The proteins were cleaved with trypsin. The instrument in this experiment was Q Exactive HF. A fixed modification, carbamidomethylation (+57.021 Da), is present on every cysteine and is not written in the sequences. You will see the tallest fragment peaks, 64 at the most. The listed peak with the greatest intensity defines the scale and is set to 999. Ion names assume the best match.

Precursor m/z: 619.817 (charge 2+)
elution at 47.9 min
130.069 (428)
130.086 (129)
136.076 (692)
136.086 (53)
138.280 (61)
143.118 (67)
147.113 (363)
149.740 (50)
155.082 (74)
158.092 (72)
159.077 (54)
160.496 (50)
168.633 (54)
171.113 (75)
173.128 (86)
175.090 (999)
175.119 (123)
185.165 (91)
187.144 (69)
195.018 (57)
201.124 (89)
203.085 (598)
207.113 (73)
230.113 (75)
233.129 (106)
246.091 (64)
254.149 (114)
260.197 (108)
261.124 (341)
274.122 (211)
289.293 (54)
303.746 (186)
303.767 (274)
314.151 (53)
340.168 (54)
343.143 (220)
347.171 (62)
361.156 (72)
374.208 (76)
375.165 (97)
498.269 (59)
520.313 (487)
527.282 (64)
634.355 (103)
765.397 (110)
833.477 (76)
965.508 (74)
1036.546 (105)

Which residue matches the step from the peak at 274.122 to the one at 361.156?
The gap equals 87.034 and corresponds to serine (S), which has a residue mass of 87.032.

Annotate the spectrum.
147.113 is y1 +K | 260.197 is y2 +I | 520.313 is y4 +PY | 634.355 is y5 +N | 765.397 is y6 +M | 965.508 is y8 +SI | 1036.546 is y9 +A | 203.085 is b2 +MA | 274.122 is b3 +A | 361.156 is b4 +S | 130.086 is y1-NH3 | 343.143 is b4-H2O | 175.090 is a2 | 159.077 is AS internal | 173.128 is SI-CO internal | 201.124 is SI internal | 230.113 is AAS internal | 233.129 is PY-CO internal | 246.091 is MN internal | 261.124 is PY internal | 374.208 is PYI internal | 375.165 is NPY internal | 136.076 is immonium Y

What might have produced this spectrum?
MAASIMNPYIK
Estimated confidence: near certain